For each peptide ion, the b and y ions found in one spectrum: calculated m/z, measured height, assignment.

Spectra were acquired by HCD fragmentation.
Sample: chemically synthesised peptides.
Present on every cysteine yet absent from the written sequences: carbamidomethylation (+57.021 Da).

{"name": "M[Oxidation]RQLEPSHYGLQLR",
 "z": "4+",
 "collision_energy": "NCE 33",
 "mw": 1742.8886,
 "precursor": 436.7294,
 "mz": [175.119, 216.605, 288.203, 293.687, 304.144, 337.668, 357.530, 375.219, 416.262, 432.202, 443.748, 487.264, 529.346, 535.791, 545.286, 586.367, 608.282, 674.329, 749.430, 858.414, 886.489, 973.521, 1070.574],
 "intensity": [27, 18, 14, 4, 28, 3, 6, 1, 17, 81, 69, 30, 10, 55, 61, 91, 1, 6, 100, 1, 12, 12, 1],
 "annotation": ["y1", "b3++", "y2", "y5++", "b2", "b5++", "y9+++", "y6++", "y3", "b3", "y7++", "y8++", "y4", "y9++", "b4", "y5", "b10++", "b5", "y6", "b7", "y7", "y8", "y9"]}

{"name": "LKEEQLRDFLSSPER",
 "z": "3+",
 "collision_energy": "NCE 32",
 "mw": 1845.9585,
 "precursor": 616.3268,
 "mz": [175.119, 242.186, 371.229, 401.214, 488.246, 553.783, 575.278, 580.309, 610.325, 674.354, 688.362, 738.876, 803.397, 835.431, 867.444, 950.458],
 "intensity": [5, 4, 2, 2, 2, 2, 8, 2, 4, 9, 3, 20, 100, 3, 18, 2],
 "annotation": ["y1", "b2", "b3", "y3", "y4", "y9++", "y5", "b9++", "y10++", "y11++", "y6", "y12++", "y13++", "y7", "y14++", "y8"]}

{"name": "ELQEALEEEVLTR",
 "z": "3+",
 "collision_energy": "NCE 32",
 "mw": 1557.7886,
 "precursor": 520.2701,
 "mz": [175.119, 243.134, 276.167, 371.193, 389.251, 488.319, 500.235, 571.272, 617.362, 684.356, 746.404, 813.399, 875.447, 942.441, 1071.484],
 "intensity": [28, 16, 18, 10, 100, 84, 17, 42, 54, 19, 49, 14, 27, 6, 6],
 "annotation": ["y1", "b2", "y2", "b3", "y3", "y4", "b4", "b5", "y5", "b6", "y6", "b7", "y7", "b8", "b9"]}

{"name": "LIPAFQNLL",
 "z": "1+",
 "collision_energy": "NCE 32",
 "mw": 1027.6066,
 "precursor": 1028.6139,
 "mz": [227.175, 245.186, 359.229, 487.287, 634.356, 670.392, 784.435, 802.446, 897.519, 915.530],
 "intensity": [8, 4, 5, 12, 7, 6, 28, 100, 7, 8],
 "annotation": ["b2", "y2", "y3", "y4", "y5", "b6", "b7", "y7", "b8", "y8"]}

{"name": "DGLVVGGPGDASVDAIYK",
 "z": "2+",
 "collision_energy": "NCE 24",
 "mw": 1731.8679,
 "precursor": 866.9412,
 "mz": [147.113, 286.140, 310.176, 385.208, 423.260, 484.277, 494.297, 541.298, 568.285, 596.796, 598.320, 609.324, 625.307, 674.841, 708.393, 724.375, 752.394, 780.917, 795.425, 866.462, 938.458, 981.489, 1038.510, 1135.563, 1192.584, 1249.606, 1310.622, 1348.674, 1423.706, 1447.743],
 "intensity": [3, 35, 8, 47, 2, 27, 5, 9, 5, 3, 8, 4, 5, 17, 3, 10, 2, 2, 3, 14, 1, 2, 2, 37, 30, 100, 1, 51, 2, 2],
 "annotation": ["y1", "b3", "y2", "b4", "y3", "b5", "y4", "b6", "y11++", "y12++", "b7", "y5", "y13++", "y14++", "y6", "y15++", "b9", "y16++", "y7", "y8", "b11", "y9", "y10", "y11", "y12", "y13", "b15", "y14", "b16", "y15"]}

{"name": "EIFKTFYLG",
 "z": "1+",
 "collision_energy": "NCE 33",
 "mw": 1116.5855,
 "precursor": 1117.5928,
 "mz": [243.134, 390.202, 518.297, 619.345, 728.398, 766.413, 875.466, 929.477, 1042.561],
 "intensity": [81, 37, 35, 100, 42, 47, 21, 39, 19],
 "annotation": ["b2", "b3", "b4", "b5", "y6", "b6", "y7", "b7", "b8"]}

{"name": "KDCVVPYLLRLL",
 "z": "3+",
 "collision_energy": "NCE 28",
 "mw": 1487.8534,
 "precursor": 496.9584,
 "mz": [132.102, 244.129, 245.186, 257.689, 301.652, 314.231, 350.178, 401.287, 404.160, 444.289, 493.823, 503.228, 514.371, 602.297, 622.845, 627.455, 679.387, 699.349, 790.519, 862.413, 887.571, 975.497],
 "intensity": [1, 4, 2, 2, 9, 7, 13, 12, 5, 100, 2, 75, 61, 90, 3, 65, 3, 3, 28, 28, 71, 2],
 "annotation": ["y1", "b2", "y2", "y4++", "b5++", "y5++", "b6++", "y3", "b3", "y7++", "y8++", "b4", "y4", "b5", "b10++", "y5", "b11++", "b6", "y6", "b7", "y7", "b8"]}

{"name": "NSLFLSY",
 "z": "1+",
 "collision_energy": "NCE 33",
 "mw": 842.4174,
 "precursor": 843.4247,
 "mz": [182.081, 202.082, 269.113, 315.166, 382.197, 462.235, 575.319, 662.351],
 "intensity": [3, 56, 12, 100, 2, 22, 5, 2],
 "annotation": ["y1", "b2", "y2", "b3", "y3", "b4", "b5", "b6"]}

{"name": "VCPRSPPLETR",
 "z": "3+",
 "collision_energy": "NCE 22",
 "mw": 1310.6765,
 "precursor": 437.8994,
 "mz": [260.106, 276.167, 349.176, 356.703, 405.209, 518.293, 526.796, 600.292, 606.811, 615.346],
 "intensity": [13, 3, 2, 1, 3, 3, 100, 1, 13, 4],
 "annotation": ["b2", "y2", "b6++", "y6++", "y3", "y4", "y9++", "b5", "y10++", "y5"]}

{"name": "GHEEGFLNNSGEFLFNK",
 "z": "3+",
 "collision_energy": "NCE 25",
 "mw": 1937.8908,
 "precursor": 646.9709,
 "mz": [147.113, 195.088, 261.156, 324.130, 329.135, 334.692, 385.677, 408.224, 442.698, 453.173, 471.240, 499.720, 510.194, 521.308, 528.261, 543.236, 571.747, 585.283, 641.825, 657.263, 668.377, 709.802, 766.344, 770.347, 797.419, 854.441, 884.390, 941.473, 998.433, 1055.516, 1085.465, 1142.486, 1169.559, 1271.529, 1418.597],
 "intensity": [12, 18, 44, 8, 3, 5, 10, 63, 8, 9, 6, 31, 9, 34, 6, 47, 3, 8, 3, 100, 63, 5, 3, 61, 18, 96, 35, 42, 7, 21, 2, 1, 9, 3, 1],
 "annotation": ["y1", "b2", "y2", "b3", "b6++", "y5++", "b7++", "y3", "b8++", "b4", "y8++", "b9++", "b5", "y4", "y9++", "b10++", "b11++", "y10++", "y11++", "b6", "y5", "b13++", "b14++", "b7", "y6", "y7", "b8", "y8", "b9", "y9", "b10", "b11", "y10", "b12", "b13"]}

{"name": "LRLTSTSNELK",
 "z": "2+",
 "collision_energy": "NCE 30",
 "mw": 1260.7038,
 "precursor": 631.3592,
 "mz": [147.113, 260.197, 270.192, 389.239, 484.324, 501.764, 571.356, 590.314, 672.404, 759.436, 778.394, 873.479, 879.442, 992.526, 1002.521, 1115.605],
 "intensity": [37, 39, 6, 2, 3, 18, 2, 2, 8, 10, 2, 26, 2, 8, 100, 37],
 "annotation": ["y1", "y2", "b2", "y3", "b4", "b9++", "b5", "y5", "b6", "b7", "y7", "b8", "y8", "y9", "b9", "b10"]}

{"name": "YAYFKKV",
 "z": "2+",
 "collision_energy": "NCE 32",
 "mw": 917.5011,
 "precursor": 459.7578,
 "mz": [118.086, 235.108, 246.181, 342.708, 374.276, 378.226, 398.171, 401.218, 521.345, 545.239, 673.334, 684.408, 755.445, 801.429],
 "intensity": [15, 100, 74, 28, 59, 19, 15, 2, 47, 2, 1, 75, 54, 2],
 "annotation": ["y1", "b2", "y2", "y5++", "y3", "y6++", "b3", "b6++", "y4", "b4", "b5", "y5", "y6", "b6"]}